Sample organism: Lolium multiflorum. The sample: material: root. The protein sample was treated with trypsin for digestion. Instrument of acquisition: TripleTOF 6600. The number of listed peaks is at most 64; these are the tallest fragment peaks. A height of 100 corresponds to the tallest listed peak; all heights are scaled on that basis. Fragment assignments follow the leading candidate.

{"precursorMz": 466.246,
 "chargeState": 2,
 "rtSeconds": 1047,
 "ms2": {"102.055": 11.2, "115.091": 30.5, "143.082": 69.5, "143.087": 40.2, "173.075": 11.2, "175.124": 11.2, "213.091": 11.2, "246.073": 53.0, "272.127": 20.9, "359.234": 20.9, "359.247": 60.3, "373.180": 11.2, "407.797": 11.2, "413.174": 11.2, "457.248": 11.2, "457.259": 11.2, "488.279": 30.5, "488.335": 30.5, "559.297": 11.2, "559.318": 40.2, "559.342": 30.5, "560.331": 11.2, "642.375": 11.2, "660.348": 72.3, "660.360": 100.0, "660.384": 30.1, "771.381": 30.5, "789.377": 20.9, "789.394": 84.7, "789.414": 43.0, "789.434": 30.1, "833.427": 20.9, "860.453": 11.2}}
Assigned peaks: 175.124 y1 +R, 359.234 y3 +LA, 488.279 y4 +E, 559.318 y5 +A, 660.360 y6 +T, 789.414 y7 +E, 860.453 y8 +A, 143.082 b2 +AA, 272.127 b3 +E, 373.180 b4 +T, 642.375 y6-H2O, 771.381 y7-H2O, 115.091 a2, 457.248 p-H2O^2+, 102.055 Imm-E, 560.331 y5 iso1
Possible peptides: {"AAETAELAR": 0.99}
Modified residues: none
Cleavages seen: 7 of 8
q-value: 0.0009
Protein's organism: Lolium multiflorum